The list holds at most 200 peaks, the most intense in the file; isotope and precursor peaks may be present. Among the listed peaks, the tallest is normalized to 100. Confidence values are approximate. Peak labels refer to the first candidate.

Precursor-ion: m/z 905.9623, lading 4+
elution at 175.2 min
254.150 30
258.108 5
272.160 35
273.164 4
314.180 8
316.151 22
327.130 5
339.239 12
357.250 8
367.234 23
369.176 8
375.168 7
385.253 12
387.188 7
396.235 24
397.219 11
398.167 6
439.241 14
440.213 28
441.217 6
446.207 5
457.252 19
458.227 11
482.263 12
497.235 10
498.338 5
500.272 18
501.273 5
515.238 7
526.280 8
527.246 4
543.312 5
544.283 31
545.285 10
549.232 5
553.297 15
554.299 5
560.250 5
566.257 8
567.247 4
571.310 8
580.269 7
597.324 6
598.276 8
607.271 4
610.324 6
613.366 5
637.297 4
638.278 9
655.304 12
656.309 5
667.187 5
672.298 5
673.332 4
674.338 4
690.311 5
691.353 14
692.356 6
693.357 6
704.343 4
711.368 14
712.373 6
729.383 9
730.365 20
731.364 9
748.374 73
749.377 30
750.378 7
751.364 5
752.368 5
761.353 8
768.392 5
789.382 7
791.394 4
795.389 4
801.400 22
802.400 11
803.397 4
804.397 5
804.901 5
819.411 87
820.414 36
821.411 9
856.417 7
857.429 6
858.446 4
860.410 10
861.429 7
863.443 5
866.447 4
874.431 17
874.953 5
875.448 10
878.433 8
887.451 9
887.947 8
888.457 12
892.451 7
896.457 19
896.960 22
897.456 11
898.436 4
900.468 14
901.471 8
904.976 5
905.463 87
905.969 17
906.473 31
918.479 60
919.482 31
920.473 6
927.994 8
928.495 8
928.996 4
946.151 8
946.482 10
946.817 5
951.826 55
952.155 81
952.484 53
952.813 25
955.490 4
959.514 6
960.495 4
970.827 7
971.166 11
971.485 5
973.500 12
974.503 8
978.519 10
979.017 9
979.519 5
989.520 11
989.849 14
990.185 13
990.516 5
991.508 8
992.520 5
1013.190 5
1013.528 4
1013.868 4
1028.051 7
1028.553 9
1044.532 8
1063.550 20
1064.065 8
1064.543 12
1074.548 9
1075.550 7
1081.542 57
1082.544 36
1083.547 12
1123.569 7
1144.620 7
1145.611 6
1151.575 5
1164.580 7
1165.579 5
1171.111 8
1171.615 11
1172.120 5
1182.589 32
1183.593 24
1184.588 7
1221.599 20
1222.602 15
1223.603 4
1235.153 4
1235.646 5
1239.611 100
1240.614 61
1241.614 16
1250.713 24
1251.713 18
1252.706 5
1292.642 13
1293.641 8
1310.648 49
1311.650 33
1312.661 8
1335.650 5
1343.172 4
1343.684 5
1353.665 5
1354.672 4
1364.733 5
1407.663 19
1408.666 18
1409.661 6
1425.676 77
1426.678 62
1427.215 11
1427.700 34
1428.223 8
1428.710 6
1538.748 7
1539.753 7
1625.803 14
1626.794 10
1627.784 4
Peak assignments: b(4) 398.17; b(6)-H2O 566.26; b(7)-H2O 637.30; b(7) 655.30; b(7) isotope 656.31; b(8) 768.39; prec^4+ 905.97; b(10)-H2O 918.48; b(10)-H2O isotope 919.48; y(16)^2+ 927.99; y(16)^2+ isotope 928.50; y(16)^2+ 2nd isotope 929.00; y(26)^3+ 951.83; y(26)^3+ isotope 952.16; y(26)^3+ 2nd isotope 952.48; y(26)^3+ 3rd isotope 952.81; y(8) 959.51; y(17)^2+ 978.52; y(17)^2+ isotope 979.02; y(17)^2+ 2nd isotope 979.52; y(27)^3+ 989.52; y(27)^3+ isotope 989.85; y(27)^3+ 2nd isotope 990.19; y(27)^3+ 3rd isotope 990.52; y(28)^3+ 1013.19; y(28)^3+ isotope 1013.53; y(28)^3+ 2nd isotope 1013.87; y(18)^2+ 1028.05; y(18)^2+ isotope 1028.55; y(19)^2+ 1063.55; y(9) 1074.55; y(9) isotope 1075.55; b(23)-NH3^2+ 1151.58; y(21)^2+ 1171.11; y(21)^2+ isotope 1171.62; y(21)^2+ 2nd isotope 1172.12; y(22)^2+ 1235.15; y(22)^2+ isotope 1235.65; y(24)^2+ 1343.17; y(24)^2+ isotope 1343.68; y(26)^2+ 1427.22
Proposed sequence: [Carbamidomethyl]-GGPESVALPASEQSQAVTPVKVEEVDADLEDLKR, long shot, 30%; or none of these, likely, 70%
Precursor neutral mass: 3619.820 Da

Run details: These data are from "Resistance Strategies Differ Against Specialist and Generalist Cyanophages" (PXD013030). Recorded for this sample: organism: Synechococcus; treatment: cyanophage infection. The sample was digested using trypsin. For these measurements the instrument was Q Exactive and fragmentation was done by HCD.